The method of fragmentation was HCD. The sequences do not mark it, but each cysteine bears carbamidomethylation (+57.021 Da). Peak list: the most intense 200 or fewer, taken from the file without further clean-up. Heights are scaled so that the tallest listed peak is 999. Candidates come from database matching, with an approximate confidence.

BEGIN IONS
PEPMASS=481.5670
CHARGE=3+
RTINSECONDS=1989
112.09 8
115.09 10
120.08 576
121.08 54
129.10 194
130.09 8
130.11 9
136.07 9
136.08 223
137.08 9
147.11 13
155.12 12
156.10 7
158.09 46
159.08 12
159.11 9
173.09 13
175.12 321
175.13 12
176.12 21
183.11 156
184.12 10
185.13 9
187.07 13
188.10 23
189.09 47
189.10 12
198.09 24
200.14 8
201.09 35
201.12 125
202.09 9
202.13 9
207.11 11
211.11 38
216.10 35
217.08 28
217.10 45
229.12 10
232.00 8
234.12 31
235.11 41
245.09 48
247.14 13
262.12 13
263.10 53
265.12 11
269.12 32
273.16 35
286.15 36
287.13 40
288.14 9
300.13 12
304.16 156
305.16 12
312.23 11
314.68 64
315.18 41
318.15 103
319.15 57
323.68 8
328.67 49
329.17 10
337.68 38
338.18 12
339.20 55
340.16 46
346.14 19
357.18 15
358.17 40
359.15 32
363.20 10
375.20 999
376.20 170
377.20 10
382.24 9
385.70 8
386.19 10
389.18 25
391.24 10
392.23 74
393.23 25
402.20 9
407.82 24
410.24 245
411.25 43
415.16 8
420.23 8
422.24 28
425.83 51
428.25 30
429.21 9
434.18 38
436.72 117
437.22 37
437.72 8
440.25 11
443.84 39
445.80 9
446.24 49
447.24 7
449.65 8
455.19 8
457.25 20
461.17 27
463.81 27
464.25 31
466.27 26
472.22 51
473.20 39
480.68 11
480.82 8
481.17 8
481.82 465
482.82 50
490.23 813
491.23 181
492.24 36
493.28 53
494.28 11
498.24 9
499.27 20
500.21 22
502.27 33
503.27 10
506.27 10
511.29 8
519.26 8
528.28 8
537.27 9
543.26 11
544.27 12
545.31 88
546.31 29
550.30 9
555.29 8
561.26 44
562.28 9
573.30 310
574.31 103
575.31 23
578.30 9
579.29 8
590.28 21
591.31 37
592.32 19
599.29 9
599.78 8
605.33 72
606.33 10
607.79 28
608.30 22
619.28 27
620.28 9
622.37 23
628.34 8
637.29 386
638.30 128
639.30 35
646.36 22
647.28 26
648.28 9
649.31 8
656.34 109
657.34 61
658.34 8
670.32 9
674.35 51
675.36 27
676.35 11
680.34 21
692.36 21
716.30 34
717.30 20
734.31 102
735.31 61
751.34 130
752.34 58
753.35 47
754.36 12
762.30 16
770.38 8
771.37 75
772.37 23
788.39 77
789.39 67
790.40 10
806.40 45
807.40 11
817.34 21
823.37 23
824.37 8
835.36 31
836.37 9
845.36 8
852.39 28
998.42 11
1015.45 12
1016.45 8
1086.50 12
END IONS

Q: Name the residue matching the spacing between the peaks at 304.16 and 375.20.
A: With a residue mass of 71.04, alanine (A) matches the gap of 71.04.

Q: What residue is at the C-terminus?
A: Arginine, symbol R.

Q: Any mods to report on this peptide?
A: Yes, the peptide is modified: acetylation on the N-terminus.

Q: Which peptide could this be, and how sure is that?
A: [Acetyl]-SVKAYTNFDAER (0.99)

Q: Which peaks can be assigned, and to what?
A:
175.12: y1
304.16: y2
375.20: y3
188.10: y3²⁺
490.23: y4
637.29: y5
751.34: y6
852.39: y7
1015.45: y8
607.79: y10²⁺
229.12: b2
428.25: b4
591.31: b5
692.36: b6
806.40: b7
158.09: y1-NH3
286.15: y2-H2O
287.13: y2-NH3
357.18: y3-H2O
358.17: y3-NH3
472.22: y4-H2O
473.20: y4-NH3
619.28: y5-H2O
734.31: y6-NH3
835.36: y7-NH3
998.42: y8-NH3
599.29: y10-NH3²⁺
211.11: b2-H2O
339.20: b3-H2O
410.24: b4-H2O
573.30: b5-H2O
674.35: b6-H2O
337.68: b6-H2O²⁺
788.39: b7-H2O
561.26: b10-H2O²⁺
201.12: a2
159.08: internal DA-CO
173.09: internal AE-CO
187.07: internal DA
198.09: internal TN-H2O
200.14: internal KA
201.09: internal AE
207.11: internal AY-CO
216.10: internal TN
234.12: internal NF-CO
235.11: internal AY
262.12: internal NF
263.10: internal FD
265.12: internal YT
464.25: internal KAYT
112.09: Imm-R-NH3
120.08: Imm-F
136.08: Imm-Y
121.08: Imm-F iso1
137.08: Imm-Y iso1
176.12: y1 iso1
202.13: a2 iso1
288.14: y2-NH3 iso1
305.16: y2 iso1
338.18: b6-H2O²⁺ iso1
376.20: y3 iso1
411.25: b4-H2O iso1
491.23: y4 iso1
574.31: b5-H2O iso1
575.31: b5-H2O iso2
592.32: b5 iso1
608.30: y10²⁺ iso1
638.30: y5 iso1
639.30: y5 iso2
675.36: b6-H2O iso1
676.35: b6-H2O iso2
735.31: y6-NH3 iso1
752.34: y6 iso1
789.39: b7-H2O iso1
790.40: b7-H2O iso2
807.40: b7 iso1
836.37: y7-NH3 iso1
1016.45: y8 iso1

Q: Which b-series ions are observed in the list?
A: b2, b4, b5, b6 and b7.

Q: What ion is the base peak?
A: You are looking at y3 at m/z 375.20, which corresponds to the last 3 residues (AER), charge 1+.

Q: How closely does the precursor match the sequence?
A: The m/z calculates to 481.5685, so the error is -3.2 ppm.